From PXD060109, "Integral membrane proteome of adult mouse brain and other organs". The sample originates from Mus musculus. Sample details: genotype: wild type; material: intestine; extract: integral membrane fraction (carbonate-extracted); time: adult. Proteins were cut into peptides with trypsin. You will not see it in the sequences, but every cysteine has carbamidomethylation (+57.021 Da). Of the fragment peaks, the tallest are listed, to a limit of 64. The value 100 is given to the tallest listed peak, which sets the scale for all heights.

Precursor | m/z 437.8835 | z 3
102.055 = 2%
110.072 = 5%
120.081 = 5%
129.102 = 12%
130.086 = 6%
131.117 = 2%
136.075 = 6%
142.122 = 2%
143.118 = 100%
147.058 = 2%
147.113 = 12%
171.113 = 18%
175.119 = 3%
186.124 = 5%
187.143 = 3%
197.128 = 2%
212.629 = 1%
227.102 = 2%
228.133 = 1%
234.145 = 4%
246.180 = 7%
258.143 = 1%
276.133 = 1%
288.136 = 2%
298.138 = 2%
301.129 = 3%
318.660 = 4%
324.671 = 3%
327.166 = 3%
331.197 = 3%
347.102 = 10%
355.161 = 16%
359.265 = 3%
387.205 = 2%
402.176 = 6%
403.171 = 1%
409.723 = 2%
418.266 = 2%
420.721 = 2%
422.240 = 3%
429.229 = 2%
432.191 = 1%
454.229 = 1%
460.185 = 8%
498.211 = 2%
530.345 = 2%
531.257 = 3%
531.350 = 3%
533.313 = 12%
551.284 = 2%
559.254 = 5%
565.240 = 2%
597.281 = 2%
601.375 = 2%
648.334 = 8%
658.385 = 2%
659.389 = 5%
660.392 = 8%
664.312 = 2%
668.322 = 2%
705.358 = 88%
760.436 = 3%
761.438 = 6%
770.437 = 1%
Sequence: TYHYVPEFQK [90%]
Molecular formula: C63H86N14O17
Calculated monoisotopic mass: 1310.6295 Da
Error: -0.7 ppm
Bond coverage: 6 of 9
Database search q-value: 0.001
Protein: Protein YIPF1 (Yipf1, Q91VU1)
Position in protein: 151-160
Taxon: Mus musculus
Neutral mass: 1310.629 Da
Order not shown by the fragments: T1-H3, F8-Q9
Identified fragments: 102.055 -> imm. E, 110.072 -> imm. H, 120.081 -> imm. F, 129.102 -> y_1-H2O, 130.086 -> y_1-NH3, 136.075 -> imm. Y, 147.113 -> y_1, 258.143 -> y_2-NH3, 324.671 -> y_5++, 402.176 -> b_3, 422.240 -> y_3, 551.284 -> y_4, 565.240 -> b_4, 597.281 -> y_9-NH3++, 648.334 -> y_5, 664.312 -> b_5